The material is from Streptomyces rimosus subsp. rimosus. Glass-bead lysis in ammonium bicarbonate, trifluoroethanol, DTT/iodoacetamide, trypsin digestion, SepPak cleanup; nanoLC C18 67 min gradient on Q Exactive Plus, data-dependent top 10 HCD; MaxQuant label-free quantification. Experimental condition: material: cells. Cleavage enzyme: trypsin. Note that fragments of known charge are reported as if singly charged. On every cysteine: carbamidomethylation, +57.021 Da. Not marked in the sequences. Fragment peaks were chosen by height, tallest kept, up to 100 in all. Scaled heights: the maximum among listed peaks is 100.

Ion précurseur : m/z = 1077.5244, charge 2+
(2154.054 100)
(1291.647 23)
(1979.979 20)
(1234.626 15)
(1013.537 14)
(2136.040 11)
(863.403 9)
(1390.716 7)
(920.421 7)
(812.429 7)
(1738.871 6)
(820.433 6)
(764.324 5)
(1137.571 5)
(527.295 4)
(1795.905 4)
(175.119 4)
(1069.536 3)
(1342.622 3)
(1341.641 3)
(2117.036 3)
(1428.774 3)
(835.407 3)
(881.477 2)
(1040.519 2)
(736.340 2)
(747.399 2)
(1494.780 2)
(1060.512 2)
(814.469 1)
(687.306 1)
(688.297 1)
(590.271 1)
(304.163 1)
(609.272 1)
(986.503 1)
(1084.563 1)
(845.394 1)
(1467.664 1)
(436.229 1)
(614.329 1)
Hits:
  SSPSGPGGHVGPPPMPTSPPASR	0.99
Mods: none | Chemical formula: C92H144N28O30S | Calculated mass: 2153.0324 Da | Precursor error: +0.9 ppm | Matched intensity: 79% | Bond coverage: 12 of 22 | Protein: FHA domain-containing protein FhaA (fhaA, A0ABY3Z3S0) | Residues: 145-167 | Measured neutral mass: 2153.034 Da
Fragment ions:
y1	175.12
y5	527.30
y6	614.33
a9	736.34
b9	764.32
y8	812.43
a10	835.41
b10-H2O	845.39
b10	863.40
b11	920.42
y10	1040.52
y11	1137.57
y12	1234.63
y13	1291.65
b15	1342.62
y14	1390.72
y18	1738.87
y19	1795.91
y21	1979.98
parent	2154.05